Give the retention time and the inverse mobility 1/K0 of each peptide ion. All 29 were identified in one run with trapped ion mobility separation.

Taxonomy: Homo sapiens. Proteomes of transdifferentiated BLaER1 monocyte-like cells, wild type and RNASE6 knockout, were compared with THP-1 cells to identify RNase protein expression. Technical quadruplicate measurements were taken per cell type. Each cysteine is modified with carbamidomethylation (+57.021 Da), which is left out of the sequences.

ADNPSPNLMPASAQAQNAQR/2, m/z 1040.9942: 36.0 min, 1/K0 1.156
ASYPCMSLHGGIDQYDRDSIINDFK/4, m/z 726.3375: 72.2 min, 1/K0 0.955
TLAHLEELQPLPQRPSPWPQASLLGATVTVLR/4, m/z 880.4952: 85.6 min, 1/K0 0.965
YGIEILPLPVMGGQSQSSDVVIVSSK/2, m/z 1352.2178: 88.9 min, 1/K0 1.390
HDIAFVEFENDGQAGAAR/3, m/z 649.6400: 53.8 min, 1/K0 0.910
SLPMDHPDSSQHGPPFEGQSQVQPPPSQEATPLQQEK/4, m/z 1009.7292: 52.3 min, 1/K0 0.896
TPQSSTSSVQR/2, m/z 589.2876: 6.1 min, 1/K0 0.878
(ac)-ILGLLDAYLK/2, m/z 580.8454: 95.4 min, 1/K0 0.915
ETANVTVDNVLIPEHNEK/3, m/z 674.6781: 49.1 min, 1/K0 0.927
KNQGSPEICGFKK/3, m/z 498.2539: 10.1 min, 1/K0 0.794
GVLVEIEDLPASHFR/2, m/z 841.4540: 73.1 min, 1/K0 1.102
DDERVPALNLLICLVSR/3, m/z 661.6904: 94.4 min, 1/K0 0.856
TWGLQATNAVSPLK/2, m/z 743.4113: 63.9 min, 1/K0 1.012
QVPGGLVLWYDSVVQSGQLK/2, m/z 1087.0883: 89.0 min, 1/K0 1.223
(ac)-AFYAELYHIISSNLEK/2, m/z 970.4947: 91.5 min, 1/K0 1.218
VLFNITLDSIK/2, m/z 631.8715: 80.3 min, 1/K0 0.966
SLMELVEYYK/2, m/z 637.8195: 77.8 min, 1/K0 0.942
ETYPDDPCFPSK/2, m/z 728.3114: 37.3 min, 1/K0 0.971
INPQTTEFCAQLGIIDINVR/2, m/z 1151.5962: 84.6 min, 1/K0 1.249
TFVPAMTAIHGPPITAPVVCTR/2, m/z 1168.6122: 74.9 min, 1/K0 1.357
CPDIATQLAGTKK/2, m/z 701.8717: 26.7 min, 1/K0 0.986
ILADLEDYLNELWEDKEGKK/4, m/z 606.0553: 87.1 min, 1/K0 0.831
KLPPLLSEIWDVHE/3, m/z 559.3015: 86.2 min, 1/K0 0.812
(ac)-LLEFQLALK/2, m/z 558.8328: 88.7 min, 1/K0 0.886
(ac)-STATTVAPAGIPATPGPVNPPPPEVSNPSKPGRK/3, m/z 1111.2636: 58.7 min, 1/K0 1.120
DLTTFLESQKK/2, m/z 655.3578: 55.3 min, 1/K0 0.959
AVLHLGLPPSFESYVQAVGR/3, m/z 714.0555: 84.3 min, 1/K0 0.912
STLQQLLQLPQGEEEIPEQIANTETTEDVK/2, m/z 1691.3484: 87.0 min, 1/K0 1.492
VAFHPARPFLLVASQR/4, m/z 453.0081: 55.5 min, 1/K0 0.774